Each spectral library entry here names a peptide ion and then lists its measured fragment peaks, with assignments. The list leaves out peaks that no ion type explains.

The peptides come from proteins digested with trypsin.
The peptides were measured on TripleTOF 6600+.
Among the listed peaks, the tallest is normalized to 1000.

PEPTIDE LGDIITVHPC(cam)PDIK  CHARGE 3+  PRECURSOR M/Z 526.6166
129.101/160 (y1-H2O+)
130.085/80 (y1-NH3+)
147.116/160 (y1+)
171.110/177 (b2+)
260.197/320 (y2+)
286.138/424 (b3+)
399.225/160 (b4+)
533.766/80 (y9++)
638.341/48 (y11-NH3++)
646.854/372 (y11++)
695.853/160 (y12-NH3++)
729.357/530 (y6+)
866.411/193 (y7+)
1048.519/80 (y9-H2O+)
1066.542/160 (y9+)
1179.619/398 (y10+)
1407.714/397 (y12+)
1464.751/1000 (y13+)
Match confidence: firm

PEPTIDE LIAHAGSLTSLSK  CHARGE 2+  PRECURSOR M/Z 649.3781
110.073/231 (H immonium)
199.181/154 (a2+)
227.177/385 (b2+)
407.277/231 (a4+)
435.274/407 (b4+)
500.777/465 (y10++)
506.311/616 (b5+)
535.312/231 (y5+)
536.293/1000 (y11++)
792.445/539 (y8+)
863.486/847 (y9+)
983.509/154 (y10-NH3+)
1000.541/616 (y10+)
1071.583/847 (y11+)
1151.649/154 (b12+)
Match confidence: firm

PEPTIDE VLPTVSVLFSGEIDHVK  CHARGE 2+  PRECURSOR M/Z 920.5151
147.112/96 (y1+)
181.095/145 (int(PT-H2O))
199.105/145 (int(PT))
201.124/72 (int(TV))
213.162/98 (b2+)
484.278/96 (int(PTVSV))
492.317/169 (b5-H2O+)
498.260/265 (y4+)
579.347/145 (b6-H2O+)
597.361/159 (b6+)
678.414/169 (b7-H2O+)
797.409/271 (y7+)
809.520/96 (b8+)
884.449/409 (y8+)
956.570/96 (b9+)
1031.510/817 (y9+)
1144.601/915 (y10+)
1243.667/307 (y11+)
1330.697/771 (y12+)
1411.767/48 (y13-H2O+)
1429.761/265 (y13+)
1609.855/145 (y15-H2O+)
1627.860/1000 (y15+)
1840.021/296 (p+)
Match confidence: firm

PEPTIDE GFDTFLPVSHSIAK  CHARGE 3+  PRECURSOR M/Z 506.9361
120.081/335 (F immonium)
129.103/144 (y1-H2O+)
147.114/191 (y1+)
177.103/1000 (a2+)
205.098/319 (b2+)
419.743/287 (y8++)
421.167/144 (b4+)
476.279/239 (y9++)
600.342/194 (y11++)
642.359/144 (y6+)
657.849/239 (y12++)
838.483/782 (y8+)
Match confidence: firm

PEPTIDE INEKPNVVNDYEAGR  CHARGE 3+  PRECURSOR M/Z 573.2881
136.076/177 (Y immonium)
211.109/118 (b2-NH3+)
303.174/177 (y3+)
329.181/118 (a3+)
595.289/295 (y5+)
710.322/299 (y6+)
745.859/177 (y13++)
795.439/414 (b7+)
802.885/118 (y14++)
807.325/123 (y7-NH3+)
824.353/1000 (y7+)
906.381/118 (y8-NH3+)
1216.578/50 (y11-NH3+)
1233.598/118 (y11+)
Match confidence: firm